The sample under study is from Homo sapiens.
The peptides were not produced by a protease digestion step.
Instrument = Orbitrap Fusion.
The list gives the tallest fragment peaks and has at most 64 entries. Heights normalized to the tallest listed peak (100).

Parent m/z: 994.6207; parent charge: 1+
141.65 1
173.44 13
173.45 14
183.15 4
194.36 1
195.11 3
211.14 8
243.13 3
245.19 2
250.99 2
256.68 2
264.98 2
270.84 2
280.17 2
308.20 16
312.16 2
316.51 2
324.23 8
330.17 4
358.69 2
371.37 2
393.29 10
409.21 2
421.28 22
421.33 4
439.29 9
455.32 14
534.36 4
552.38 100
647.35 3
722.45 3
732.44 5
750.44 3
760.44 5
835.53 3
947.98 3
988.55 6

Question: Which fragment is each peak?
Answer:
552.38	y5
421.28	int. LPPL
308.20	int. LPP
455.32	y4
324.23	int. PLL
211.14	int. LP
732.44	b7-H2O
183.15	int. LP-CO
330.17	b3
750.44	b7
243.13	b2
722.45	a7
195.11	int. PP
245.19	y2

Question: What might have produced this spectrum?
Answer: {"IESLPPLLI": 0.99}

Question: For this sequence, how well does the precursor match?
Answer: The error is +2.4 ppm, given a calculated m/z of 994.6183.

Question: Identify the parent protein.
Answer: Leucine-rich repeat-containing protein 57 (LRRC57, Q8N9N7), residues 50 to 58.

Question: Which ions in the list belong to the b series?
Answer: b2, b3 and b7.

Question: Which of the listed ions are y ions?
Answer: y2, y4 and y5.